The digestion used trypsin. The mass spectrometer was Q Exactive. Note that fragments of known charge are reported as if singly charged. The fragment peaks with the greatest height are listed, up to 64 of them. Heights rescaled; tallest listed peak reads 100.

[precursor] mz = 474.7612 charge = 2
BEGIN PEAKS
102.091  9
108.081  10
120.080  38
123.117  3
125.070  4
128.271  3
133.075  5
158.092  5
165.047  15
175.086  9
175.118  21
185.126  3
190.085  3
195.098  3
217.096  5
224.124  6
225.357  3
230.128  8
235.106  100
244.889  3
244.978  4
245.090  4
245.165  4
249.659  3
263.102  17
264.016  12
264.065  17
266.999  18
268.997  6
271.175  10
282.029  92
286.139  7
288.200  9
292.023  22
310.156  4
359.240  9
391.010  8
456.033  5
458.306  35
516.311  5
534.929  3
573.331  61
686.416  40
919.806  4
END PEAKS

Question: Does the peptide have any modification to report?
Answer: No, none.

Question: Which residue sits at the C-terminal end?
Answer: R = arginine.

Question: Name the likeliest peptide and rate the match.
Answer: DFIDVAIR
Estimated confidence: high

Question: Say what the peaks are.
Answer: {"immonium F": 120.080, "y1-NH3": 158.092, "y1": 175.118, "int. AI": 185.126, "a2": 235.106, "b2-H2O": 245.090, "b2": 263.102, "y2-NH3": 271.175, "int. DVA": 286.139, "y2": 288.200, "y3": 359.240, "y4": 458.306, "y5": 573.331, "y6": 686.416}